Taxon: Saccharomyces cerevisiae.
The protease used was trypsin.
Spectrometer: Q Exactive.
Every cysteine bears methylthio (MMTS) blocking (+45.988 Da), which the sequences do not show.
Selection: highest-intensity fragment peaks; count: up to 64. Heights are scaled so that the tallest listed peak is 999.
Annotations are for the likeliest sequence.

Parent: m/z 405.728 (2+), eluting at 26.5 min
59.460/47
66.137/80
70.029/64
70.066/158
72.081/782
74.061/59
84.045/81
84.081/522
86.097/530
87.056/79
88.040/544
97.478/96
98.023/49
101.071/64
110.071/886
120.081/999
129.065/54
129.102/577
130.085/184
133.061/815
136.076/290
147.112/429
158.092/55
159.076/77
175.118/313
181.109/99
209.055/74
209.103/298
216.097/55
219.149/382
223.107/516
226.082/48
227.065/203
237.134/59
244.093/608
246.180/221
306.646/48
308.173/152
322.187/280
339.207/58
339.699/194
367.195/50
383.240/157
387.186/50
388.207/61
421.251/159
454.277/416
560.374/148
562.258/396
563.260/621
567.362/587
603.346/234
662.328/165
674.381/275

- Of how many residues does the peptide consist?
  Peptide length = 7 residues.

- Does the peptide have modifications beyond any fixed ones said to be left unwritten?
  No reportable modification.

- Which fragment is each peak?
  immonium V (72.08) | immonium Q-NH3 (84.05) | immonium K-NH3 (84.08) | immonium L/I (86.10) | a1 (88.04) | immonium Q (101.07) | immonium H (110.07) | y1-H2O (129.10) | y1-NH3 (130.09) | y1 (147.11) | int(AH-CO) (181.11) | int(AH) (209.10) | a2 (216.10) | b2-H2O (226.08) | b2-NH3 (227.07) | int(HV) (237.13) | b2 (244.09) | y2 (246.18) | int(AHV) (308.17) | int(LAH) (322.19) | y6-NH3(2+) (339.70) | y3 (383.24) | y4 (454.28) | y5 (567.36)

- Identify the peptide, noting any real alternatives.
  DQLAHVK, 99%

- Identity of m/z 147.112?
  Assignment for m/z 147.112: y1, i.e. the last residue (K), charge 1+.

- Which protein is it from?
  Serine/threonine-protein kinase CBK1 (CBK1, P53894), residues 392 to 398.

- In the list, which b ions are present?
  b2.

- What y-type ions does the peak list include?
  y1, y2, y3, y4 and y5.